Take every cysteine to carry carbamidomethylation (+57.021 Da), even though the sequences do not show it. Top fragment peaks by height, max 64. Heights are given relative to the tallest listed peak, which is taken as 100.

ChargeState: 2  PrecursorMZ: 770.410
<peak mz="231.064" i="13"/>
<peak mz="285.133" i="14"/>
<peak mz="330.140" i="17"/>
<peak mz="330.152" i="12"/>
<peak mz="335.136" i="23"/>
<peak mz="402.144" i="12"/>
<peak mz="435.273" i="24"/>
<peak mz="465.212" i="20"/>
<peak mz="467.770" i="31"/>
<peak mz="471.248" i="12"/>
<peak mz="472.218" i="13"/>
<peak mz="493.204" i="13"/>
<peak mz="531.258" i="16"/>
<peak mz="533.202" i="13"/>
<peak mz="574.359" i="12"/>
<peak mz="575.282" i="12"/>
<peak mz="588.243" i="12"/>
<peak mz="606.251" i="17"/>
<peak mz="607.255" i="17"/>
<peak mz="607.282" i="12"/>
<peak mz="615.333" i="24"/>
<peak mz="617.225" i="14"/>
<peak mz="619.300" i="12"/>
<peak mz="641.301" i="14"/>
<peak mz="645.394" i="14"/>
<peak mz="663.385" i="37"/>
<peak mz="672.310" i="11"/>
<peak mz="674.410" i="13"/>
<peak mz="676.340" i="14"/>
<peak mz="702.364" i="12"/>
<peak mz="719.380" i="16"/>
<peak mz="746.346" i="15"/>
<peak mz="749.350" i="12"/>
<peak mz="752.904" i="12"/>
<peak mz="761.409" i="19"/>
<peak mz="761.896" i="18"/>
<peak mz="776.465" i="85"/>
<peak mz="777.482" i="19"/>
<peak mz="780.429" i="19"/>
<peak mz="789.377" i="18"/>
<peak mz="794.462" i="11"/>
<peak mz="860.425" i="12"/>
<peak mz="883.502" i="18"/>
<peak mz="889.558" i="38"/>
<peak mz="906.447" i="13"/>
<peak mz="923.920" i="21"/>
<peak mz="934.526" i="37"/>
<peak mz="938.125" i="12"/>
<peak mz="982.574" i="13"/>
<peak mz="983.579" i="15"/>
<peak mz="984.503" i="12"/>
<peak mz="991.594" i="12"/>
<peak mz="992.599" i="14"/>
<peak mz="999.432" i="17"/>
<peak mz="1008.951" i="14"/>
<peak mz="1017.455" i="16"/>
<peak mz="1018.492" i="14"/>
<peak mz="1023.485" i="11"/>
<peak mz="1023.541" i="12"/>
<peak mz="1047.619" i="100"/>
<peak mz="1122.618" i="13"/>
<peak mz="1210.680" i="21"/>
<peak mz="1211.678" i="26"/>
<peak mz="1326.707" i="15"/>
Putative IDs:
#1 TNNYGTLIEVFIR: 0.99
Mods: none
Molecular formula: C70H110N18O21
Calculated mass: 1538.8093 Da
Intensity explained: 40%
Cleavages seen: 6 of 12
Order not fixed by the main ion series: T1-N3, G5-T6, E9-V10, F11-R13
Identified fragments:
b3 330.140
int NYG 335.136
y3 435.273
a4 465.212
b4 493.204
b5-17 533.202
y5 663.385
b7-18 746.346
prec-18^2 761.409
prec-17^2 761.896
y6 776.465
b8-17 860.425
y7 889.558
y9 1047.619
y10 1210.680
y10 isotope 1211.678

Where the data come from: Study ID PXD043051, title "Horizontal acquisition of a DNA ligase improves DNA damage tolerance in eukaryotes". Sampled organism(s): Adineta vaga. The sample: material: whole animal soluble protein extract. Digest: trypsin. Tandem mass spectra were obtained on timsTOF Pro.